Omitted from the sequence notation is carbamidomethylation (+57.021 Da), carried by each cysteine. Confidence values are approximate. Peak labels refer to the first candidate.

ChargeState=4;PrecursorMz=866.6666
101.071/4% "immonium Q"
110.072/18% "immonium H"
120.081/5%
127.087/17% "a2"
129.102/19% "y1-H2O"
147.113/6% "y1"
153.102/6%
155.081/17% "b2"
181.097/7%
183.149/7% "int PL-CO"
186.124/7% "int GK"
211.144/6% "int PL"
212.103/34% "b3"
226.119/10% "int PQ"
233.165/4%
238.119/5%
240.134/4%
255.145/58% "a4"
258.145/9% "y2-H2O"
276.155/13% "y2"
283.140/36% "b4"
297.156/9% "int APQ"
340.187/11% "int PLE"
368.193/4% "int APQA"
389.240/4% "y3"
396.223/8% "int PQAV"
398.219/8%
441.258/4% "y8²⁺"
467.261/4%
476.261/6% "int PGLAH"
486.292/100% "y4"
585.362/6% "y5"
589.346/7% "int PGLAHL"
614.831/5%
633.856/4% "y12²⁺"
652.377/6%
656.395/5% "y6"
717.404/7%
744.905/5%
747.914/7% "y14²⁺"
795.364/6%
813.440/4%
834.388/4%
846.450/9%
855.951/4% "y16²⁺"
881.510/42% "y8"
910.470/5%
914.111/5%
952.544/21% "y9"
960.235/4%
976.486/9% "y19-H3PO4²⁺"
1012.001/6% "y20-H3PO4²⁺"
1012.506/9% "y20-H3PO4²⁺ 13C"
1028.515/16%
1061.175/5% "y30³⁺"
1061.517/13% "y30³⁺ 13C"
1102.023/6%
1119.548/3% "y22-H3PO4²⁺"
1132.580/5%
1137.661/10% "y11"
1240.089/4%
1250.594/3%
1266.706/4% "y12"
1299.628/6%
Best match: GPGAPGLAHLQESQAGS[+79.9663]DTDVEEGKAPQAVPLEK (85%); alternatively GPGAPGLAHLQESQAGSDT[+79.9663]DVEEGKAPQAVPLEK (10%); alternatively GPGAPGLAHLQES[+79.9663]QAGSDTDVEEGKAPQAVPLEK (5%)
Bonds covered: 15 of 33
Protein match: Mediator of DNA damage checkpoint protein 1 (MDC1, Q14676)
Location: 360-393
Residues the ladder does not order: G1-P2, P5-D18, T19-D20, V21-E22, G24-K25, P27-Q28

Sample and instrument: Taxon: Homo sapiens. Conditions of this sample: material: cultured cells (cell line). Acquired on Q Exactive HF.